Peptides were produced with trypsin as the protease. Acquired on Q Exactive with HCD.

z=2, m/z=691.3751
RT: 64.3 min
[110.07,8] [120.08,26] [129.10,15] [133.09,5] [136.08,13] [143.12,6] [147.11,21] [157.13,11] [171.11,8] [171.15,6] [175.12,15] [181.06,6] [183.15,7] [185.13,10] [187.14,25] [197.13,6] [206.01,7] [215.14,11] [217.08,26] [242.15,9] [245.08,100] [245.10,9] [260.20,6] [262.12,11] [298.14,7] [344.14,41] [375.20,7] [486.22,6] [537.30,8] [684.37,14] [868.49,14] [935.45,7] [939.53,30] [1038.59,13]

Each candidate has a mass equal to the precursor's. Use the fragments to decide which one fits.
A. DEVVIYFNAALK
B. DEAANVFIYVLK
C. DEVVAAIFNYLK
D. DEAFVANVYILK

DEVVAAIFNYLK, candidate C. Count of matched b and y ions: 6 for A, 3 for B, 9 for C and 3 for D.

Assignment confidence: 99%
Peak labels:
y1 147.11
y2 260.20
y4 537.30
y5 684.37
y7 868.49
y8 939.53
y9 1038.59
b2 245.08
b3 344.14
y1-H2O 129.10
a2 217.08
int. VA-CO 143.12
int. AI-CO 157.13
int. VA 171.11
int. AI 185.13
int. VAA 242.15
int. FN 262.12
int. IFN 375.20
F immonium 120.08
Y immonium 136.08